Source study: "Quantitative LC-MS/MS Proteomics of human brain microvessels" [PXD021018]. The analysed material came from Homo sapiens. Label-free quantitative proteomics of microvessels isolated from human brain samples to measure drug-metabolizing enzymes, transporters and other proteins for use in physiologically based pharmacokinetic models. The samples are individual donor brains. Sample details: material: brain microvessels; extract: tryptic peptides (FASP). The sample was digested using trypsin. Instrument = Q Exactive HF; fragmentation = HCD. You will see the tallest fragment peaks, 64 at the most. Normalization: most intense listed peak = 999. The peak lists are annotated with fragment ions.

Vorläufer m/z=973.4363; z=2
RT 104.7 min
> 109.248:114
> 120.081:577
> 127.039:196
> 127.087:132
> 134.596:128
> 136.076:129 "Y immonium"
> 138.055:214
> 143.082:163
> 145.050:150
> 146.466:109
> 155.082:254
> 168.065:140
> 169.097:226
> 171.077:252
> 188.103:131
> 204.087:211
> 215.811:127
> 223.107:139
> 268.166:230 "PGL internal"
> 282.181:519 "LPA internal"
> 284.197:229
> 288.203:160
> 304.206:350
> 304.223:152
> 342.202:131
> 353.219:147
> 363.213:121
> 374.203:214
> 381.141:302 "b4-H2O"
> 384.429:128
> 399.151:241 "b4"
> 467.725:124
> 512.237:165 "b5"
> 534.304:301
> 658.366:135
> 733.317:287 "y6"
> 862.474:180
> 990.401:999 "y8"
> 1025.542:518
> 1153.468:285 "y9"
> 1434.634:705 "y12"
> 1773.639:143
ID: EDPGLPALYPC[Carbamidomethyl]PAC[Carbamidomethyl]EEK
Confidence: 0.90
Could also be: n/a
Chemical formula: C84H128N20O29S2
Mass error: -0.9 ppm
Cleavages seen: 5 of 16
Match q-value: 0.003
Organism: Homo sapiens
Cleavage: one end was not made by the enzyme
Order not shown by the fragments: E1-G4, P6-L8, P10-C11, P12-K17